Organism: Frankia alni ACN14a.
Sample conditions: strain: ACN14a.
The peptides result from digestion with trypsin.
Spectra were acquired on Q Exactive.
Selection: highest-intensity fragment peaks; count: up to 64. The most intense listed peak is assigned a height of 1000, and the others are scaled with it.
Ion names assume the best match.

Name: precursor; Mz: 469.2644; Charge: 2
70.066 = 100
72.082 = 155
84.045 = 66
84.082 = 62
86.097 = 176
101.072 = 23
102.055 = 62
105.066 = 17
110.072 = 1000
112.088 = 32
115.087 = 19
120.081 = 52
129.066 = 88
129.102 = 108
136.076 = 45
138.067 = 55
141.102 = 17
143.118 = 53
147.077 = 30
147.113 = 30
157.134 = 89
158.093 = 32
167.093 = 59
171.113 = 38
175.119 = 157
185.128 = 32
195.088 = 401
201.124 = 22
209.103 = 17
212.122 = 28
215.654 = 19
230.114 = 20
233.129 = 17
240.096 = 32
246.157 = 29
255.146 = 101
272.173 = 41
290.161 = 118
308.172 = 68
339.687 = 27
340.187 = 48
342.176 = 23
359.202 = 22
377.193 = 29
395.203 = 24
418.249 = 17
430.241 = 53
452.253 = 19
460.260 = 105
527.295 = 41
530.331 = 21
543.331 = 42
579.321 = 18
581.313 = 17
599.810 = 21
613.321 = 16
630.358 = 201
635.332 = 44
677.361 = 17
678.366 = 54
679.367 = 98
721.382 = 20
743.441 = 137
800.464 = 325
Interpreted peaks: 175.119: y1 +R; 272.173: y2 +P; 359.202: y3 +S; 430.241: y4 +A; 543.331: y5 +L; 630.358: y6 +S; 743.441: y7 +L; 800.464: y8 +G; 195.088: b2 +HG; 308.172: b3 +L; 395.203: b4 +S; 579.321: b6 +LA; 158.093: y1-NH3; 255.146: y2-NH3; 342.176: y3-NH3; 377.193: b4-H2O; 167.093: a2; 460.260: precursor-H2O^2+; 143.118: internal GL-CO; 157.134: internal LA-CO; 171.113: internal GL; 185.128: internal LA; 201.124: internal LS; 70.066: immonium P; 86.097: immonium L/I; 110.072: immonium H; 112.088: immonium R-NH3
Ranked matches:
- HGLSLASPR 99%
Molecular formula: C40H68N14O12
Theoretical neutral mass: 936.5141 Da
Intensity explained: 68%
Protein's organism: Frankia alni